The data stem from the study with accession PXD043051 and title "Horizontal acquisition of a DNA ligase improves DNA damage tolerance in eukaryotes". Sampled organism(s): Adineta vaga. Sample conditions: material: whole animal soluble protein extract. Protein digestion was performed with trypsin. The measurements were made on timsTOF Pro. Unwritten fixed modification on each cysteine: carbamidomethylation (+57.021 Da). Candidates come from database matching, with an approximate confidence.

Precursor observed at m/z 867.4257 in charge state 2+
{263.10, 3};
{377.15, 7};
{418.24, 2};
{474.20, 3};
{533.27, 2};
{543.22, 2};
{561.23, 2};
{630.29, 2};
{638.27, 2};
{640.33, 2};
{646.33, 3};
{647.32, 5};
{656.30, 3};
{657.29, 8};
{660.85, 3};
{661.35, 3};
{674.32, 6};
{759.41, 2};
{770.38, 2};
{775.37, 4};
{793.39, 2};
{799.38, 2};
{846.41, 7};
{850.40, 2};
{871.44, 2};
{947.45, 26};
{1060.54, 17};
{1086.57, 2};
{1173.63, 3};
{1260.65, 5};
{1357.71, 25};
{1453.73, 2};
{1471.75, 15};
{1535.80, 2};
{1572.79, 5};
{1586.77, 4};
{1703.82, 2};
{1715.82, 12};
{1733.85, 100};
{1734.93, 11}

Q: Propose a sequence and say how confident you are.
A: FDNPSLITAQNDKDR, secure

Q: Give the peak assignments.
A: 418.24 -> y3; 533.27 -> y4; 647.32 -> y5; 775.37 -> y6; 846.41 -> y7; 947.45 -> y8; 1060.54 -> y9; 1173.63 -> y10; 1260.65 -> y11; 1357.71 -> y12; 1471.75 -> y13; 1586.77 -> y14; 263.10 -> b2; 377.15 -> b3; 474.20 -> b4; 561.23 -> b5; 674.32 -> b6; 630.29 -> y5-NH3; 1453.73 -> y13-H2O; 543.22 -> b5-H2O; 656.30 -> b6-H2O; 657.29 -> b6-NH3; 770.38 -> b7-NH3; 1733.85 -> parent

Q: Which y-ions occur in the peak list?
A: y3, y4, y5, y6, y7, y8, y9, y10, y11, y12, y13 and y14.